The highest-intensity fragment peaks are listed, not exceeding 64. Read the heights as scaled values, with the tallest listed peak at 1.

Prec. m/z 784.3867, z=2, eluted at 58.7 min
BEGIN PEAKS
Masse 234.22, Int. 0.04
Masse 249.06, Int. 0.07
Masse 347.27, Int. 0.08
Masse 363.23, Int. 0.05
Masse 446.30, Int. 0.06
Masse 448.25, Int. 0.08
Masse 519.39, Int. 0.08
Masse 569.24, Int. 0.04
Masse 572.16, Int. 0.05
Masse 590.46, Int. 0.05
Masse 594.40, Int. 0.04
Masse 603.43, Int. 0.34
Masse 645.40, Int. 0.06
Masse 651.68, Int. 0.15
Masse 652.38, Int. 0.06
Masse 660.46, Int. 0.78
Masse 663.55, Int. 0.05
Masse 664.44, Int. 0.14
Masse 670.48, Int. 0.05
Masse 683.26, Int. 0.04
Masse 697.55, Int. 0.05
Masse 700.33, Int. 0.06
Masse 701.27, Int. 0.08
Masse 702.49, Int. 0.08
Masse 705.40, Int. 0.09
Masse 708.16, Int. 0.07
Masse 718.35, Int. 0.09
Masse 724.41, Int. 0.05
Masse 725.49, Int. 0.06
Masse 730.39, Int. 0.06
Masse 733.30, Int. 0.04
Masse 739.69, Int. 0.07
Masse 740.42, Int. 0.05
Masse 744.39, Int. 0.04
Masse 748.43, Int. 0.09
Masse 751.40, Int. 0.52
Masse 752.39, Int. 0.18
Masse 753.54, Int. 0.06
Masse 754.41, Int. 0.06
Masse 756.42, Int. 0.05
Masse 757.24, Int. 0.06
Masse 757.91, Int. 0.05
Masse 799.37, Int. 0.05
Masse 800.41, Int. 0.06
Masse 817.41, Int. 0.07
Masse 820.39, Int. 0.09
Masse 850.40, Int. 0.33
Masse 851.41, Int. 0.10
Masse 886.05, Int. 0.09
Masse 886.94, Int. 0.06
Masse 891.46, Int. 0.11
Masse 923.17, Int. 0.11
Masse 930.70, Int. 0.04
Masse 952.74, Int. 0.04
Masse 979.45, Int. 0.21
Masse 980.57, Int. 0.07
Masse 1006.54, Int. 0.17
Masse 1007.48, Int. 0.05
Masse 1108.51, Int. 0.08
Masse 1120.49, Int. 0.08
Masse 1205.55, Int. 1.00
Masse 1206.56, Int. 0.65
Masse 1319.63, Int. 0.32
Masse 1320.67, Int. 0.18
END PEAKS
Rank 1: TFNPEEVSSMVLSK
Match probability: 99%
Also possible: none found
Calculated monoisotopic mass: 1566.7600 Da
Intensity explained: 69%
Peaks accounted for:
m/z 1205.55: y11
m/z 660.46: y12²⁺
m/z 1206.56: y11 iso1
m/z 751.40: y7
m/z 603.43: y11²⁺
m/z 850.40: y8
m/z 1319.63: y12
m/z 979.45: y9
m/z 752.39: y7 iso1
m/z 1320.67: y12 iso1
m/z 664.44: y6
m/z 851.41: y8 iso1
m/z 718.35: b6
m/z 701.27: b6-NH3
m/z 347.27: y3
m/z 1108.51: y10
m/z 980.57: y9 iso1
m/z 817.41: b7
m/z 249.06: b2
m/z 446.30: y4
m/z 700.33: b6-H2O
m/z 800.41: b7-NH3
m/z 799.37: b7-H2O
m/z 363.23: b3
m/z 572.16: b5-NH3
m/z 733.30: y7-H2O
m/z 234.22: y2

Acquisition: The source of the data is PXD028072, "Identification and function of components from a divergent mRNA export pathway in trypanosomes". The sample was obtained from Trypanosoma cruzi Dm28c. Recorded for this sample: strain: Dm28c; genotype: wild type. Enzyme: trypsin. Spectra from LTQ Orbitrap XL ETD. The fragment scans are low resolution (about ±0.5 m/z).